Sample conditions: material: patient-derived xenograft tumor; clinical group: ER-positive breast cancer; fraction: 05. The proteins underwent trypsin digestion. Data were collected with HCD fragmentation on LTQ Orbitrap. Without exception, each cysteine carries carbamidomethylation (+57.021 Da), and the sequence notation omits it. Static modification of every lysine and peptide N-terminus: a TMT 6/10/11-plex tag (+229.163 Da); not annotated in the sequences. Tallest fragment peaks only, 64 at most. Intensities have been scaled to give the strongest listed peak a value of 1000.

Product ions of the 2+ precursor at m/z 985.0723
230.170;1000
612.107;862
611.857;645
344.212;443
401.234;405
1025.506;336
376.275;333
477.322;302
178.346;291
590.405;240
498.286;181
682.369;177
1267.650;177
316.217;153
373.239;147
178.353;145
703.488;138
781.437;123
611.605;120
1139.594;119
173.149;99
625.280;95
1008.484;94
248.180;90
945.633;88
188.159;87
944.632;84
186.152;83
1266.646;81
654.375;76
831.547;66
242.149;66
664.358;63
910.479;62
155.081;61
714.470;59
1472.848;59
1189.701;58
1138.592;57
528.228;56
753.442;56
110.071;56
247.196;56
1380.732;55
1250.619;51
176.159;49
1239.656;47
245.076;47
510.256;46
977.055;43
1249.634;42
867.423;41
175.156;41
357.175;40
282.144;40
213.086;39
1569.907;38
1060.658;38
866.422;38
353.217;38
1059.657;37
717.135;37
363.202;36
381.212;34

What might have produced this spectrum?
NGPPSVEDLQILTK, 0.99

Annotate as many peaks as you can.
internal GP (155.081) | whole tag (230.170) | internal LQ (242.149) | internal ED (245.076) | internal PPS (282.144) | a1 (316.217) | b1 (344.212) | internal DLQ (357.175) | a2 (373.239) | y1 (376.275) | internal PPSV (381.212) | b2 (401.234) | y2 (477.322) | b3 (498.286) | internal PPSVE (510.256) | internal PSVED (528.228) | y3 (590.405) | internal PPSVED (625.280) | a5 (654.375) | b5-H2O (664.358) | b5 (682.369) | y4 (703.488) | a6 (753.442) | b6 (781.437) | y5 (831.547) | b7 (910.479) | y6 (944.632) | y6 M+1 (945.633) | b8-NH3 (1008.484) | b8 (1025.506) | y7 (1059.657) | y7 M+1 (1060.658) | b9 (1138.592) | b10 (1266.646)

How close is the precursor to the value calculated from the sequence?
The m/z calculates to 985.0721, so the error is +0.2 ppm.

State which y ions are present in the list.
y1, y2, y3, y4, y5, y6 and y7.

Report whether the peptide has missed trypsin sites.
The peptide contains none.